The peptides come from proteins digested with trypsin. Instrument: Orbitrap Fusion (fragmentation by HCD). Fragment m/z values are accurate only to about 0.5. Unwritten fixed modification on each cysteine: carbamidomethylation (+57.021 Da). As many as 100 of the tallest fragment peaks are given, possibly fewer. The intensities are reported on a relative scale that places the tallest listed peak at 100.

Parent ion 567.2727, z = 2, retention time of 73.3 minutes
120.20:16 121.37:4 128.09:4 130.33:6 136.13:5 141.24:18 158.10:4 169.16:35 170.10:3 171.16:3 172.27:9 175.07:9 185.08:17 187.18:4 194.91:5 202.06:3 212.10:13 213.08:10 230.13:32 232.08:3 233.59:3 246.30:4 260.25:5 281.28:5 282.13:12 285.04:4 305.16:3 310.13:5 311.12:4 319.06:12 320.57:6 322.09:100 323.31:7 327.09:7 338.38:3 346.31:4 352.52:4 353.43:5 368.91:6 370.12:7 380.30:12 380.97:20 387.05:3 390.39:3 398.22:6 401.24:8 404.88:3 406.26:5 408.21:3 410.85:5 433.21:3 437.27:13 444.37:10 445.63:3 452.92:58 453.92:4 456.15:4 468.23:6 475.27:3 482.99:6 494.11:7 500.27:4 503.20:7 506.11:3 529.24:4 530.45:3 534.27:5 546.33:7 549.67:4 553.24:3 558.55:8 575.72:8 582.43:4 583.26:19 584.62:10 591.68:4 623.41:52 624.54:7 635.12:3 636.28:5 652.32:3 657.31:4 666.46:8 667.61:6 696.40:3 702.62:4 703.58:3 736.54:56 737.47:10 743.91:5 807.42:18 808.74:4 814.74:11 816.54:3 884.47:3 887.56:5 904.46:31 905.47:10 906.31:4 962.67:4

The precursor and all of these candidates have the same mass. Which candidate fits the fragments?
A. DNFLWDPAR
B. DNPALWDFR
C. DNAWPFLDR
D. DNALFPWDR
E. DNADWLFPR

B - DNPALWDFR.

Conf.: very strong
Assignments: immonium F 120.20, y1 175.07, a2 202.06, b2-H2O 212.10, b2 230.13, b3-NH3 310.13, y2 322.09, b3 327.09, b4-H2O 380.30, b4 398.22, y3 437.27, y7^2+ 452.92, y4 623.41, y4 isotope 624.54, y5 736.54, y5 isotope 737.47, y6 807.42, y7 904.46, y7 isotope 905.47